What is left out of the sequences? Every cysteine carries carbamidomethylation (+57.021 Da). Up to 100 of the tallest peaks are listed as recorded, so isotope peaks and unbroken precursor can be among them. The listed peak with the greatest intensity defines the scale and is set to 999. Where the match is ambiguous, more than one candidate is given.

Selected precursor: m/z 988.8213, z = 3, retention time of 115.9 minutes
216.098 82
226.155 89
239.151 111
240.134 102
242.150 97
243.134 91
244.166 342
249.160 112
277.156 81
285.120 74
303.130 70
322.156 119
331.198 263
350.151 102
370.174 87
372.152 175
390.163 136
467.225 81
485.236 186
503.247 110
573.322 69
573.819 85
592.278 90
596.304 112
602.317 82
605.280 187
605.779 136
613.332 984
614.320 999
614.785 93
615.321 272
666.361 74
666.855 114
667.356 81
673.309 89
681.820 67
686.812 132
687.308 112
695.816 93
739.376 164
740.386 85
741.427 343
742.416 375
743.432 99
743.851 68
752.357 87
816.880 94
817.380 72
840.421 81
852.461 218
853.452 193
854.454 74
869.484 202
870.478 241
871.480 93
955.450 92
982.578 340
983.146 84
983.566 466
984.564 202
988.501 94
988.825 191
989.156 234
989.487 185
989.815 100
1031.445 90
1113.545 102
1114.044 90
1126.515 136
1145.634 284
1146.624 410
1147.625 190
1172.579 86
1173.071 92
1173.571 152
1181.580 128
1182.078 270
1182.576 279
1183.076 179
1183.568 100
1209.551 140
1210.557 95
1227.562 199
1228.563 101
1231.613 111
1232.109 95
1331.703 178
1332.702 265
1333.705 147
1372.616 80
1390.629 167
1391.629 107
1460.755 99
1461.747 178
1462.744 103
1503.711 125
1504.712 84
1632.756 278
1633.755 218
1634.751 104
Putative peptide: SSQSIVHTN(+0.98)GNTYLEWYLQ(+0.98)KPGQSPK - 0.75 / SSQSIVHTN(+0.98)GNTYLEWYLQKPGQSPK via the M+1 peak - 0.20
Precursor neutral mass: 2963.442 Da
Matched peaks under the best match: 613.332 is y6+; 983.566 is y9+; 1146.624 is y10+; 741.427 is y7+; 244.166 is y2+; 1182.576 is y20++ isotope; 1632.756 is b15+; 1182.078 is y20++; 1332.702 is y11+; 331.198 is y3+; 870.478 is y8+; 989.156 is prec+++ isotope; 852.461 is y8-H2O+; 1633.755 is b15+ isotope; 984.564 is y9+ isotope; 1227.562 is b12+; 853.452 is y8-NH3+; 988.825 is prec+++; 1147.625 is y10+ isotope; 605.280 is b12-H2O++; 485.236 is b5-H2O+; 989.487 is prec+++ 2nd isotope; 1183.076 is y20++ 2nd isotope; 1461.747 is y12+; 372.152 is b4-H2O+; 1390.629 is b13+; 739.376 is b7+; 1173.571 is y20-NH3++; 1333.705 is y11+ isotope; 1209.551 is b12-H2O+; 390.163 is b4+; 1126.515 is b11+; 605.779 is b12-H2O++ isotope; 686.812 is b13-H2O++; 1503.711 is b14+; 322.156 is int(WY-CO); 666.855 is y11++; 687.308 is b13-H2O++ isotope; 596.304 is y6-NH3+; 249.160 is int(YL-CO); 1231.613 is y21++; 503.247 is b5+; 1391.629 is b13+ isotope; 1634.751 is b15+ 2nd isotope; 1462.744 is y12+ isotope; 1113.545 is y19++; 350.151 is int(WY); 1228.563 is b12+ isotope; 989.815 is prec+++ 3rd isotope; 1183.568 is y20++ 3rd isotope; 1210.557 is b12-H2O+ isotope; 1232.109 is y21++ isotope; 816.880 is b15++; 695.816 is b13++; 871.480 is y8+ isotope; 955.450 is b9+; 243.134 is int(LE); 592.278 is int(YLEW); 1114.044 is y19++ isotope; 226.155 is y2-H2O+; 370.174 is int(PGQS); 752.357 is b14++; 573.819 is y10++; 740.386 is b7+ isotope; 1504.712 is b14+ isotope; 602.317 is b6+; 216.098 is int(SQ); 667.356 is y11++ isotope; 840.421 is b8+; 467.225 is int(PGQSP); 277.156 is int(YL); 1372.616 is b13-H2O+; 854.454 is y8-NH3+ isotope; 285.120 is b3-H2O+; 817.380 is b15++ isotope; 303.130 is b3+; 743.851 is b14-NH3++

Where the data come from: Proteins were digested with trypsin. Peptides were fragmented with HCD and the spectra were recorded on Q Exactive HF.